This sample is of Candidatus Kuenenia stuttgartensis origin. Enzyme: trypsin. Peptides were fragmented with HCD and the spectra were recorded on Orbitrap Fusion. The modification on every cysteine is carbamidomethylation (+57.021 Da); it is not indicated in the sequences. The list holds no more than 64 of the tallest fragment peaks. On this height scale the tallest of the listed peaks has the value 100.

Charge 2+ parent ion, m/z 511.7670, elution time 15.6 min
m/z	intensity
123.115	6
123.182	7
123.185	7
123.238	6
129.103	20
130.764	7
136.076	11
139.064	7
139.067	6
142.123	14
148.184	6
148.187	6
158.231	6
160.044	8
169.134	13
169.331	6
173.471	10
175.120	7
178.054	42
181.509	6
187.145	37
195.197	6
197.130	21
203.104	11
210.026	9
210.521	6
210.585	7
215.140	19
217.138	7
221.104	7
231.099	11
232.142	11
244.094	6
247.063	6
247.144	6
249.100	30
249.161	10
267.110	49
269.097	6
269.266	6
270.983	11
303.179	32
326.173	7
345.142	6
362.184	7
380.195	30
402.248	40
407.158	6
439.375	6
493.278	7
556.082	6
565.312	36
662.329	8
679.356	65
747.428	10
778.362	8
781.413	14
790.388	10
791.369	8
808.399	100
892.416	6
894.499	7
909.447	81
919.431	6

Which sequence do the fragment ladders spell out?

The precursor has m/z 511.7670 and charge 2+, which gives a neutral mass of 1021.519 Da.

The y-ion series, read from the C-terminus, with a start of 19.018 (water plus a proton):
y1 175.120: +156.102 = R
y2 232.142: +57.022 = G
y3 303.179: +71.037 = A
y4 402.248: +99.069 = V
y5 565.312: +163.064 = Y
y6 679.356: +114.044 = N
y7 808.399: +129.043 = E
y8 909.447: +101.048 = T
What remains between the final y ion and the whole peptide (MH+)? 113.08 = L/I

Peptide: ITENYVAGR | calculated mass: 1021.519 Da. The mass differences alone cannot distinguish L from I.

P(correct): 0.99
Assigned peaks: 136.076: imm. Y, 175.120: y1, 187.145: a2, 197.130: b2-H2O, 203.104: TE-CO internal, 215.140: b2, 231.099: TE internal, 232.142: y2, 244.094: EN internal, 303.179: y3, 326.173: b3-H2O, 345.142: TEN internal, 402.248: y4, 407.158: ENY internal, 565.312: y5, 662.329: y6-NH3, 679.356: y6, 790.388: y7-H2O, 791.369: y7-NH3, 808.399: y7, 892.416: y8-NH3, 909.447: y8